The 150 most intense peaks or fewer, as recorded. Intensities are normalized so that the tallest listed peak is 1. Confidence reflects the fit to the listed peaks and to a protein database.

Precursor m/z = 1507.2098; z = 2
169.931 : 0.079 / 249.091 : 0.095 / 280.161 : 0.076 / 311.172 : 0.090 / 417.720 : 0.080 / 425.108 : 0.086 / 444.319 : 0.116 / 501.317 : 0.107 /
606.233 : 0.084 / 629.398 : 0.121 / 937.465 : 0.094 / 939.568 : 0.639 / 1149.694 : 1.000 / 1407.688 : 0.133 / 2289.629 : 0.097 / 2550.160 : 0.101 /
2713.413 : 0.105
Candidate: TM(ox)LEDLGMDDEGDDDPVPLPNVNAAILK
Certainty: toss-up, 55%
Neutral mass: 3012.405 Da
Assigned peaks: 249.091 b2+, 311.172 internal-PNV, 444.319 y4+, 606.233 b5+, 629.398 y6+, 939.568 y9+, 1149.694 y11+

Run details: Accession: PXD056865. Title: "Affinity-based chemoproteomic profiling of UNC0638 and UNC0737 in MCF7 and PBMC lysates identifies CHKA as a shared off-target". The sample analysed here came from Homo sapiens. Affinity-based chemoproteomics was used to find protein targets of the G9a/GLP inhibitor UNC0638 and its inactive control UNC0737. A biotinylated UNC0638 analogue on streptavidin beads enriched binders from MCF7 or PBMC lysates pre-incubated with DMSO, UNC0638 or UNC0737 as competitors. Recorded for this sample: strain: MCF7; material: whole cell lysate; extract: affinity pull-down on immobilised UNC0965 (biotinylated UNC0638). Proteins were digested with trypsin. Data were collected on Q Exactive. The software merged each recognised isotope cluster into one peak at charge 1.